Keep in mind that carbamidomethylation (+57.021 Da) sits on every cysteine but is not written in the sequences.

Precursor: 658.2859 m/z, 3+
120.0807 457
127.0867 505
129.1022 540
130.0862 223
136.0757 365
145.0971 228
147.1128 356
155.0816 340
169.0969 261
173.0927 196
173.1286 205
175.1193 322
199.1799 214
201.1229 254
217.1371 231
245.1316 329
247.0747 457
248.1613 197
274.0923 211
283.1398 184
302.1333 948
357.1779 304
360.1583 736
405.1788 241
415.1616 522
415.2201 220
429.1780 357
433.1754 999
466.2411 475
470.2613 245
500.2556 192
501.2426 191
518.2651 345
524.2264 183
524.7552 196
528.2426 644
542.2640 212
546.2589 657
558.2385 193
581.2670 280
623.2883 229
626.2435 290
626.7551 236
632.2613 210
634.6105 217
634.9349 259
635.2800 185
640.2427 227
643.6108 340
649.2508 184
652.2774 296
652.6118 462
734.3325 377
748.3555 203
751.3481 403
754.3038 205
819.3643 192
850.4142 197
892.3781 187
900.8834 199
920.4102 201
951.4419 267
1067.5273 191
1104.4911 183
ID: ATEQFLVYCEIDSFGR, carrying a calcium ion in place of two protons (+37.947 Da) at an undetermined site
Reliability: long shot
Runners-up: nothing close
Peak identities: 120.0807 is imm. F, 136.0757 is imm. Y, 145.0971 is a2, 155.0816 is b2-H2O, 173.0927 is b2, 175.1193 is y1, 302.1333 is b3, 405.1788 is int. EQF, 466.2411 is y4, 518.2651 is int. EQFL, 581.2670 is y5, 634.6105 is y15³⁺, 652.2774 is precursor-H2O³⁺, 652.6118 is precursor-NH3³⁺, 892.3781 is y14-NH3²⁺, 900.8834 is y14²⁺

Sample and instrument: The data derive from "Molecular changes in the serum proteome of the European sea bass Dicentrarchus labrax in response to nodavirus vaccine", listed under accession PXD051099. The sample originates from Dicentrarchus labrax. Proteins were proteolysed with trypsin. What were the spectra measured on? Orbitrap Exploris 480.